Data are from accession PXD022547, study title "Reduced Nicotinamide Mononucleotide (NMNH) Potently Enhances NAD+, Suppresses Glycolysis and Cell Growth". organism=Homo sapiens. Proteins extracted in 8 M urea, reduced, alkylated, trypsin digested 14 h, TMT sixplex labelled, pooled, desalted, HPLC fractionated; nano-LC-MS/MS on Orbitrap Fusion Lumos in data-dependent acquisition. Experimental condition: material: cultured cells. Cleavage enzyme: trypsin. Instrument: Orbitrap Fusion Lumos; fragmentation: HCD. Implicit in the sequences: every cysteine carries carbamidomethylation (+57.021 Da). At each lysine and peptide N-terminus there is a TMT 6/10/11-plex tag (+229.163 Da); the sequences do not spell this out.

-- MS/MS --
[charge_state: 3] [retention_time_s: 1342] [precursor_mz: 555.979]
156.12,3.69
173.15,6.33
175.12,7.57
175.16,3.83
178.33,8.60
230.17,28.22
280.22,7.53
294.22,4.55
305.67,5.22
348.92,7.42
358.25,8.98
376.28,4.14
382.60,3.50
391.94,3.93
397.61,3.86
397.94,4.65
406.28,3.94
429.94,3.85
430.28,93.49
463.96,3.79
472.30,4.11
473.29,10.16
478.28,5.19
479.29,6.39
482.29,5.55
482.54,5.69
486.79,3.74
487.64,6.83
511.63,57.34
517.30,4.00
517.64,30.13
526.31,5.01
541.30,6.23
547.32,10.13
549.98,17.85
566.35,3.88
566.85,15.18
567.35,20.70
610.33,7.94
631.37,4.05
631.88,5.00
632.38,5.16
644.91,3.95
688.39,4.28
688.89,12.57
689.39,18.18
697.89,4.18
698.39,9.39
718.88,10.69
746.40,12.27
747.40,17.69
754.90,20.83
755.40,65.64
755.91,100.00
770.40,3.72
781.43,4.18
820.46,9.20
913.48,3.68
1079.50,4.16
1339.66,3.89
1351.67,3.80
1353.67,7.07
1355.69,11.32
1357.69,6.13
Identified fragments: 1079.50 (y7); 294.22 (b1(2+) +K); 358.25 (b2(2+) +Q); 644.91 (b5(2+) +KTD); 549.98 (precursor-18(3+)); 230.17 (whole tag)
Sequences that fit:
  KQKTDEDD (good)
Chemical formula: C62[13C]12H123N14[15N]3O25; Calculated monoisotopic mass: 1664.9190 Da; Intensity explained: 9%; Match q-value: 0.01; Protein match: Prothymosin alpha (PTMA, P06454); Organism: Homo sapiens; Residues whose order the peaks leave open: K3-D5, E6-D8